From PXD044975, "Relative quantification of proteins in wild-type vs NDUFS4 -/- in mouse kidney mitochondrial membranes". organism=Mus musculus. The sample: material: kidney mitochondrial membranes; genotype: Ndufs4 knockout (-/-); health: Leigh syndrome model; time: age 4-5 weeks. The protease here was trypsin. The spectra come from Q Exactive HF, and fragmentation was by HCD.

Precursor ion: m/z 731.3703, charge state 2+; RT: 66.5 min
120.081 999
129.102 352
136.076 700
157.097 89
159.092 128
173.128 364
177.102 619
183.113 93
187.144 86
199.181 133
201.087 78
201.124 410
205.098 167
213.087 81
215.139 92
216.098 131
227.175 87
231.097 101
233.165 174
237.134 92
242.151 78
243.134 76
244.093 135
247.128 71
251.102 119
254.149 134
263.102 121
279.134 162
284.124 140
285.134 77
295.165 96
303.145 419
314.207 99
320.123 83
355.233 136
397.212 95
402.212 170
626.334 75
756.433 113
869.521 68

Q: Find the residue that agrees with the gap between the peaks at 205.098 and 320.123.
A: Difference 115.025, in line with aspartate (D) (residue mass 115.027).

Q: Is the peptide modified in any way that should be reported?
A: None to report.

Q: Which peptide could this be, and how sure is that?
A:
1) GFDDGTLLQIVHF (0.99)

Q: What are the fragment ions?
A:
120.081 imm. F
177.102 a2
205.098 b2
285.134 y2-18
303.145 y2
320.123 b3
355.233 LLQ internal
402.212 y3
626.334 y5-17
756.433 y6
869.521 y7